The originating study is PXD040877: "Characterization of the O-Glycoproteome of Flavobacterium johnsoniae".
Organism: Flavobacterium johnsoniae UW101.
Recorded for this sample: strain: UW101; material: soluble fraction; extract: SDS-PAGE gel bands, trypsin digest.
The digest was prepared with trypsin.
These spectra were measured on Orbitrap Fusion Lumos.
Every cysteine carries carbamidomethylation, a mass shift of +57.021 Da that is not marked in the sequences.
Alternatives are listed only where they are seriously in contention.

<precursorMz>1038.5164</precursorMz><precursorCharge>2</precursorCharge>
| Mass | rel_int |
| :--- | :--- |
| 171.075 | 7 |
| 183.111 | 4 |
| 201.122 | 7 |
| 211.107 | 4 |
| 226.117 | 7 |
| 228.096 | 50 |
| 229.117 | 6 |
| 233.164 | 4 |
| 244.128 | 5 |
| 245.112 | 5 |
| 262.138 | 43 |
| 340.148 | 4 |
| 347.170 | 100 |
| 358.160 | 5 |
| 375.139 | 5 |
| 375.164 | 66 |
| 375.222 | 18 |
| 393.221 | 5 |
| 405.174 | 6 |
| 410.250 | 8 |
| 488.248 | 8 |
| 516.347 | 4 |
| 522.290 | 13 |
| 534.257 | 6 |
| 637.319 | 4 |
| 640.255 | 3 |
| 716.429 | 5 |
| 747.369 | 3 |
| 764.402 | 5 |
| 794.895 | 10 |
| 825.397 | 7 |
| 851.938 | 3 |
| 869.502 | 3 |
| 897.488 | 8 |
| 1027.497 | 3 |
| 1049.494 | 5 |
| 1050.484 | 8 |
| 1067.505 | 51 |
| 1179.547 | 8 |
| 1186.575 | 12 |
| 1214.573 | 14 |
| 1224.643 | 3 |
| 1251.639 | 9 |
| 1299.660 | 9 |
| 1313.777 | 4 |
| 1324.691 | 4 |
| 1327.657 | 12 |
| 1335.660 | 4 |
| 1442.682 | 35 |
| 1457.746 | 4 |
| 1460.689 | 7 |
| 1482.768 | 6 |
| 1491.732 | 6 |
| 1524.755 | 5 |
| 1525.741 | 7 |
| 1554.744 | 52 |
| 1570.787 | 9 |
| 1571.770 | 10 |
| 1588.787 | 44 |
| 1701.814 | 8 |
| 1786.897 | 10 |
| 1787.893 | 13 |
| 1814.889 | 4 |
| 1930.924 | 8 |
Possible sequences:
* [+26.0157]-SGGFIPGVRPGAETSDFLDK	fairly high
Theoretical neutral mass: 2075.0324 Da | Mass error: -6.8 ppm | Bonds covered: 11 of 19 | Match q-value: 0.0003 | Neutral mass: 2075.018 Da | Order taken from the database: S1-G2, G7-R9, P10-E13, T14-S15, D19-K20
Identified fragments:
* 262.138 = y2
* 375.222 = y3
* 522.290 = y4
* 637.319 = y5
* 825.397 = y7
* 1179.547 = y11
* 1491.732 = y14
* 1588.787 = y15
* 794.895 = y15++
* 171.075 = b2
* 228.096 = b3
* 375.164 = b4
* 488.248 = b5
* 897.488 = b9
* 1251.639 = b13
* 1554.744 = b16
* 1701.814 = b17
* 1814.889 = b18
* 244.128 = y2-H2O
* 245.112 = y2-NH3
* 1570.787 = y15-H2O
* 1571.770 = y15-NH3
* 347.170 = a4
* 1786.897 = a18
* 201.122 = int. LD-CO
* 226.117 = int. PGA
* 229.117 = int. LD
* 410.250 = int. PGVR
* 1787.893 = a18 13C